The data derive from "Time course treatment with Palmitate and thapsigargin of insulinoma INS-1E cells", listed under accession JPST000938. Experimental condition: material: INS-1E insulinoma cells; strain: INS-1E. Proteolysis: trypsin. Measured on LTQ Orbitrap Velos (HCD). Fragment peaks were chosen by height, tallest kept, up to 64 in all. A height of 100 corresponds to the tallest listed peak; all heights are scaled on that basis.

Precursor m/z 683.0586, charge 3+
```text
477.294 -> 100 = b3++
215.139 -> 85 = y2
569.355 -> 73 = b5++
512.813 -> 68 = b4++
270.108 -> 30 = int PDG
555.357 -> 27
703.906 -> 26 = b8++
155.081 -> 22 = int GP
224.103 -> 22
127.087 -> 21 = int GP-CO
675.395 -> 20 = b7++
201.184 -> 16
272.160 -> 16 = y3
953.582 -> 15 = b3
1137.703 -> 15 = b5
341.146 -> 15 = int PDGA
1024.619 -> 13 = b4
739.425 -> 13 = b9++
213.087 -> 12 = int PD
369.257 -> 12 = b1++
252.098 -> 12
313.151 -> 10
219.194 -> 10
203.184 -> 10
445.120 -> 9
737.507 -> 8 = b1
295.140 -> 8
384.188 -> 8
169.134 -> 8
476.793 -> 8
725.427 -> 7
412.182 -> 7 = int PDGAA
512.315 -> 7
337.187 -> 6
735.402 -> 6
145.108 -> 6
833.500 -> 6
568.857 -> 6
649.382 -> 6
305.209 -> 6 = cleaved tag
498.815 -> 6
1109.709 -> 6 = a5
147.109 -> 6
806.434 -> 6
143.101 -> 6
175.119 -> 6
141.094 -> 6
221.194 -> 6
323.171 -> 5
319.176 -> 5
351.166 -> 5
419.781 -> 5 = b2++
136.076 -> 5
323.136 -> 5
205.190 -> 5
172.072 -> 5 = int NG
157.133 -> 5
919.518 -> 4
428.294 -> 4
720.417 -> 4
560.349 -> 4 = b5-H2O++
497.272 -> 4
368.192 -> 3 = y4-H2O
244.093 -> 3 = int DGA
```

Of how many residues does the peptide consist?
The peptide is 15 residues long.

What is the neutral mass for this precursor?
M = (m/z − 1.00728) × 3 = 2046.154 Da.

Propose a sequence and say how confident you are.
[+304.2054]-K[+304.2054]TDALPDGAALNGPV (confident, 99%)